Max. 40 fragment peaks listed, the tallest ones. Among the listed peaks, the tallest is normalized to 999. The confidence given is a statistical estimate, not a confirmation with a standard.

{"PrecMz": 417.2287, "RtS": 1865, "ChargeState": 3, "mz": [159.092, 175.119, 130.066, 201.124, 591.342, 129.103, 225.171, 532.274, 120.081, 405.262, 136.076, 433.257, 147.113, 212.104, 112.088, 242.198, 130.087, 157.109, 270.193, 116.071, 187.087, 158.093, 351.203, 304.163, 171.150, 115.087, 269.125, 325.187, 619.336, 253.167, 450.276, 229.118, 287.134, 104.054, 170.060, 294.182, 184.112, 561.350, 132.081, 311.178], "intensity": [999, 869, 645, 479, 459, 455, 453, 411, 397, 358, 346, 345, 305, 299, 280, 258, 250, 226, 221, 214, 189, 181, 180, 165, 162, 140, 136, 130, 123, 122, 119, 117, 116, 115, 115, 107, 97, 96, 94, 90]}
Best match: RIYWVDLER
How sure: very high
PTMs: none
Source protein: Pro-epidermal growth factor (EGF, P01133)
Ions assigned: 112.088 is imm(R-17); 136.076 is imm(Y); 157.109 is y1-18; 158.093 is y1-17; 159.092 is imm(W); 175.119 is y1; 201.124 is internal-DL-28; 229.118 is internal-DL; 242.198 is a2; 253.167 is b2-17; 270.193 is b2; 287.134 is y2-17; 304.163 is y2; 405.262 is a3; 433.257 is b3; 532.274 is y4; 591.342 is a4; 619.336 is b4

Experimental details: Material from Homo sapiens was analysed. Sample conditions: material: urinary exosomes. Digestion protease: trypsin. The data were collected using HCD fragmentation.